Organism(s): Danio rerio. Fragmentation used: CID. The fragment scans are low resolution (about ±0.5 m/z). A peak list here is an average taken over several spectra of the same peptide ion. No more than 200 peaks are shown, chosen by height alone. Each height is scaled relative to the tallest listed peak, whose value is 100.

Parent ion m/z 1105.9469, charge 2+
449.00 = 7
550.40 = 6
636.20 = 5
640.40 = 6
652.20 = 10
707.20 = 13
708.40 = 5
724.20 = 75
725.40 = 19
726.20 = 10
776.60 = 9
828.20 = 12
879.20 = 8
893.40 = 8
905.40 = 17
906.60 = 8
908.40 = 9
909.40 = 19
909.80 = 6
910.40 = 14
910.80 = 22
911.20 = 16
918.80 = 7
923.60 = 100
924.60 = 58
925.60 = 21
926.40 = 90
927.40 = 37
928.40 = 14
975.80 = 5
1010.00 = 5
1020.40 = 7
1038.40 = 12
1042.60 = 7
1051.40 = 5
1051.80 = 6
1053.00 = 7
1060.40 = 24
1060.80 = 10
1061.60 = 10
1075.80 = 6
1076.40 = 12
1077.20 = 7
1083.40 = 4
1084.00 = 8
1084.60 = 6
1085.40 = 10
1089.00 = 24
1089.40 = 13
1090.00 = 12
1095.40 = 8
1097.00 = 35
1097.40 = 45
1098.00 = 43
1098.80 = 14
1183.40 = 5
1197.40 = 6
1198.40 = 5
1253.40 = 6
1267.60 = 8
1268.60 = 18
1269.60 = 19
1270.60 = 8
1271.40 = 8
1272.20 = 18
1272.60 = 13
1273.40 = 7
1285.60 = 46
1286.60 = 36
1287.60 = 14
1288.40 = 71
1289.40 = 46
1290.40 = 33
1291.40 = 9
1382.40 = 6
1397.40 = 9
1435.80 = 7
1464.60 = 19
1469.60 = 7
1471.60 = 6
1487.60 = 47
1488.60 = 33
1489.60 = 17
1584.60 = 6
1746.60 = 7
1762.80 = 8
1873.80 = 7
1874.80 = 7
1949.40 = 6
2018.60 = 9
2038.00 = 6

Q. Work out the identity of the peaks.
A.
m/z 707.20: b5-NH3+
m/z 724.20: b5+
m/z 776.60: y6+
m/z 905.40: y7-H2O+
m/z 906.60: y7-H2O+ 13C
m/z 908.40: b7-H2O+
m/z 909.40: b7-NH3+
m/z 918.80: b14++
m/z 923.60: y7+
m/z 924.60: y7+ 13C
m/z 926.40: b7+
m/z 927.40: b7+ 13C
m/z 1020.40: y8-H2O+
m/z 1038.40: y8+
m/z 1097.40: parent-H2O++
m/z 1267.60: y10-H2O+
m/z 1268.60: y10-NH3+
m/z 1285.60: y10+
m/z 1286.60: y10+ 13C
m/z 1288.40: b10+
m/z 1289.40: b10+ 13C
m/z 1469.60: y12-H2O+
m/z 1487.60: y12+
m/z 1488.60: y12+ 13C
m/z 1584.60: y13-H2O+
m/z 1762.80: y14+
m/z 1873.80: y15-H2O+

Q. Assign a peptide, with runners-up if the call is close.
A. RYEC[+57.0215]DSDC[+57.0215]SDFHTYLSR
Confidence: near certain, 99%

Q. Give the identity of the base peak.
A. m/z 923.60 is y7+: the last 7 residues (FHTYLSR), charge 1+.

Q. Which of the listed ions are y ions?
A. y6, y7, y8, y10, y12 and y14.

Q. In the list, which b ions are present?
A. b5, b7, b10 and b14.

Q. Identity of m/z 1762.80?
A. That's y14+ at m/z 1762.80, in other words the last 14 residues (CDSDCSDFHTYLSR), charge 1+.